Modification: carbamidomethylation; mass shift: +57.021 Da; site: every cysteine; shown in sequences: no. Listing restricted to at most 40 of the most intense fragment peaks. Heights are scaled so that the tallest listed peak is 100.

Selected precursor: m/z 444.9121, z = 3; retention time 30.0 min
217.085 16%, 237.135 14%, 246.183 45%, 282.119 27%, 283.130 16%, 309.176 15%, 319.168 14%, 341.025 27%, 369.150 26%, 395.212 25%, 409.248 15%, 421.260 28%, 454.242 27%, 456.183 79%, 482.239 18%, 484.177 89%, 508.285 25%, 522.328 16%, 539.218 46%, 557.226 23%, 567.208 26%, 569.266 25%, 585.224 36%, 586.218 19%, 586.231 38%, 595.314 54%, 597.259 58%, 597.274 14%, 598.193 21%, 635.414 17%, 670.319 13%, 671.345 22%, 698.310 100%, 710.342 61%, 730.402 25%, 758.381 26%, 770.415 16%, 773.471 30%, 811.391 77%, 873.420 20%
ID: ITDSSGHILYVK [90%]
Elemental formula: C60H97N15O19
Theoretical neutral mass: 1331.7085 Da
Precursor mass error: +4.5 ppm
Intensity explained: 26%
Bond coverage: 4 of 11
Precursor neutral mass: 1331.714 Da
Residues whose order the peaks leave open: I1-H7, V11-K12
Assignments: 246.183 [y2], 282.119 [int(SGH)], 369.150 [int(SSGH)], 409.248 [y3], 522.328 [y4], 635.414 [y5], 670.319 [a7], 698.310 [b7], 811.391 [b8]

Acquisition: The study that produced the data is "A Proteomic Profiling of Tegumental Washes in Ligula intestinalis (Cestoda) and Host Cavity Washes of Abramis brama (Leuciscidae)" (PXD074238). The study characterises the host–parasite interface between Ligula intestinalis plerocercoids and their fish host, the common bream. Proteomes of tegumental washes from the parasite surface and of body cavity washes from infected and uninfected bream were compared, with each sample run in duplicate. Recorded for this sample: extract: PBS wash with protease inhibitors. Enzymatic digestion was performed using trypsin. Spectrometer: timsTOF Pro.